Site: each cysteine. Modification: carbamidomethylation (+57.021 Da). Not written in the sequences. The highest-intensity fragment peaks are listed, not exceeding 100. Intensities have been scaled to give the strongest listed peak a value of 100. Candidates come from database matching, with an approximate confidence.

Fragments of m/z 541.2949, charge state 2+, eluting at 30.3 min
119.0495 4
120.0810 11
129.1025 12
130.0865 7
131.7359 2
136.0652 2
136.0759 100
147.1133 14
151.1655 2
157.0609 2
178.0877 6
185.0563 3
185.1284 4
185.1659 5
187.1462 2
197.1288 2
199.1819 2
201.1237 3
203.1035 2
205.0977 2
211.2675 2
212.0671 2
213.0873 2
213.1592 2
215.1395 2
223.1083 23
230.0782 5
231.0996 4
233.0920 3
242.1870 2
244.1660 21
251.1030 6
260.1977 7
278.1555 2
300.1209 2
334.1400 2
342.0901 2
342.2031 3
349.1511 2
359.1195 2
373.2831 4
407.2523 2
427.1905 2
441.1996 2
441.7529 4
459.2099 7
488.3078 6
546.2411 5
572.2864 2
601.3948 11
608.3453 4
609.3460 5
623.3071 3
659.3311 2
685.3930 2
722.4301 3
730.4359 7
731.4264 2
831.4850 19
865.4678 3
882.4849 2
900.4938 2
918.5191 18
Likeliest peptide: YSTELDILK
Confidence: high
Chemical formula: C49H80N10O17
What each peak is: y1 (147.1133) | y2 (260.1977) | y3 (373.2831) | y4 (488.3078) | y5 (601.3948) | y6 (730.4359) | y7 (831.4850) | y8 (918.5191) | b2 (251.1030) | y1-H2O (129.1025) | y1-NH3 (130.0865) | y2-H2O (242.1870) | b2-H2O (233.0920) | b3-H2O (334.1400) | a2 (223.1083) | internal TE-CO (203.1035) | internal TE-H2O (213.0873) | internal TE (231.0996) | internal LDI (342.2031) | internal TELD (459.2099) | Y immonium (136.0759)

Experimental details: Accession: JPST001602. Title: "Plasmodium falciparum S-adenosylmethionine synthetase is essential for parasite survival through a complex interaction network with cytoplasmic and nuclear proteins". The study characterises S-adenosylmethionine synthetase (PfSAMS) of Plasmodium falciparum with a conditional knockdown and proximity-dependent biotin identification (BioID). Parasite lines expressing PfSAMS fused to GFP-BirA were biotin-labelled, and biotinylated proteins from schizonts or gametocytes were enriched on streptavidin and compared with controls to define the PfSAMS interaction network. Sample details: organism: Plasmodium falciparum; strain: NF54; extract: streptavidin pull-down of biotinylated proteins; method: nanoLC-MS/MS Orbitrap Exploris 480 DDA positive mode. Enzyme used for proteolysis: trypsin. The method of fragmentation was HCD.